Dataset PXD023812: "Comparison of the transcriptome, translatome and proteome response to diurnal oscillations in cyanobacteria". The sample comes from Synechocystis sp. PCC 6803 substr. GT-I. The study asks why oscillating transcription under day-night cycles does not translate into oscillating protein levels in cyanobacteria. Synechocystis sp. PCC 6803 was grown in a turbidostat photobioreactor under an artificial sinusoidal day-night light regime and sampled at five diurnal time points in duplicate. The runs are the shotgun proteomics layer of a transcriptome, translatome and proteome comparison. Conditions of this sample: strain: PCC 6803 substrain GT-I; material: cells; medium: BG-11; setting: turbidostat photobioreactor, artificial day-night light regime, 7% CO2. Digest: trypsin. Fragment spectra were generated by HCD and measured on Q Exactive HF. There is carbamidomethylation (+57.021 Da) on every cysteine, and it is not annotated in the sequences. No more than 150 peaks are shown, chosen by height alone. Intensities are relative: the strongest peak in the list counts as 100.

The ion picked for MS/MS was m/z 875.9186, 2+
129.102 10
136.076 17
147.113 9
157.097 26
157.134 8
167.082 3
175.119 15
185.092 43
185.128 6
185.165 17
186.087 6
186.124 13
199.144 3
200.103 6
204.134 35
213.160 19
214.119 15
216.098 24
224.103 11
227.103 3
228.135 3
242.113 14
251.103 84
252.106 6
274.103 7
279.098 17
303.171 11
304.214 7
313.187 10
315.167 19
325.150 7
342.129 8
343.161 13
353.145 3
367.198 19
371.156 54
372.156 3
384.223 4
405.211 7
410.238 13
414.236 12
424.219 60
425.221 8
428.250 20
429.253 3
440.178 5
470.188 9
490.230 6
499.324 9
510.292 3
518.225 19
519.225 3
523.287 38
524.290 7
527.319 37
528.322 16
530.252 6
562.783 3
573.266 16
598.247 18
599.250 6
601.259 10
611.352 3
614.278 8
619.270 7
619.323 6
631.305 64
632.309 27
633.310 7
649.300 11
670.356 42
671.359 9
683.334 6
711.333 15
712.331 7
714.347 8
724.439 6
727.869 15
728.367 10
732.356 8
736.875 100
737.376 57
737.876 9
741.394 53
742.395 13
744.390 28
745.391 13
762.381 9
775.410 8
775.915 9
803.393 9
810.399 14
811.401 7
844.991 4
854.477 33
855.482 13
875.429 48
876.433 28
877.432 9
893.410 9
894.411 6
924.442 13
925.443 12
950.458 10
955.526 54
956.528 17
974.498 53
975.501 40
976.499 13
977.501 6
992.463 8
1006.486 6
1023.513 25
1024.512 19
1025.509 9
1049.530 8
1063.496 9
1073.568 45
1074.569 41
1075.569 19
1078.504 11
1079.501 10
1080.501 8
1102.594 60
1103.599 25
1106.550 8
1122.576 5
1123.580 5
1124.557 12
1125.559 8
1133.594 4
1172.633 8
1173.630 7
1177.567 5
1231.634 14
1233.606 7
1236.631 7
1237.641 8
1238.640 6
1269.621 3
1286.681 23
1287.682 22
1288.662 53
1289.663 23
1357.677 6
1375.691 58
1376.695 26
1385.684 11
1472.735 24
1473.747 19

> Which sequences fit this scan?
DYPSGEFTLAFVGYGK, probability 0.99

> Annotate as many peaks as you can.
147.113 [y1], 204.134 [y2], 367.198 [y3], 424.219 [y4], 523.287 [y5], 670.356 [y6], 741.394 [y7], 854.477 [y8], 955.526 [y9], 1102.594 [y10], 1231.634 [y11], 1288.662 [y12], 1375.691 [y13], 1472.735 [y14], 736.875 [y14^2], 279.098 [b2], 129.102 [y1-H2O], 186.124 [y2-H2O], 1357.677 [y13-H2O], 727.869 [y14-H2O^2], 251.103 [a2], 157.097 [internal VG], 157.134 [internal LA-CO], 167.082 [internal PS-H2O], 185.092 [internal PS], 185.128 [internal LA], 224.103 [internal PSG-H2O], 242.113 [internal PSG], 274.103 [internal SGE], 371.156 [internal PSGE], 518.225 [internal PSGEF], 619.270 [internal PSGEFT], 136.076 [Y immonium], 252.106 [a2 M+1], 425.221 [y4 M+1], 519.225 [internal PSGEF M+1], 524.290 [y5 M+1], 671.359 [y6 M+1], 728.367 [y14-H2O^2 M+1], 737.376 [y14^2 M+1], 737.876 [y14^2 M+2], 742.395 [y7 M+1], 855.482 [y8 M+1], 956.528 [y9 M+1], 1103.599 [y10 M+1], 1289.663 [y12 M+1], 1376.695 [y13 M+1], 1473.747 [y14 M+1]

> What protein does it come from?
Probable lactoylglutathione lyase (gloA, Q55595), residues 33 to 48.

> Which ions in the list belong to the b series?
b2.